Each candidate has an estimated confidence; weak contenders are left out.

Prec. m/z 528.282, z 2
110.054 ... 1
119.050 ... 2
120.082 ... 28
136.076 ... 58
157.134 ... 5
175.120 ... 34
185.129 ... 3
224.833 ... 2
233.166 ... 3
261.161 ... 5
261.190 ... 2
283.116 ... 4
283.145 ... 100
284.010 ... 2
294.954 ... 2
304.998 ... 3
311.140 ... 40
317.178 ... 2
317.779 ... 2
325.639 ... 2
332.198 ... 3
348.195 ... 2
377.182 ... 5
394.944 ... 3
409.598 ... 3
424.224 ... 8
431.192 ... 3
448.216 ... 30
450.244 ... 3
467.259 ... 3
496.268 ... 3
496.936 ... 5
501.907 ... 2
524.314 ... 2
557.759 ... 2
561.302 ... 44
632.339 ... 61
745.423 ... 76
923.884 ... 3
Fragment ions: 175.120 = y1, 377.182 = y3, 448.216 = y4, 561.302 = y5, 632.339 = y6, 745.423 = y7, 311.140 = b2, 424.224 = b3, 431.192 = y4-NH3, 283.145 = a2, 157.134 = LA-CO internal, 185.129 = LA internal, 233.166 = FL-CO internal, 261.161 = FL internal, 332.198 = FLA internal, 120.082 = imm F, 136.076 = imm Y
Candidates:
#1 YFLALASN(+0.98)R | 0.99
Bonds covered: 6 of 8; Source protein: Sodium/myo-inositol cotransporter 2 (SLC5A11, Q8WWX8); Position in protein: 236-244; Precursor neutral mass: 1054.549 Da

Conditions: The origin of the sample is Homo sapiens. The digestion used trypsin. The method of fragmentation was HCD.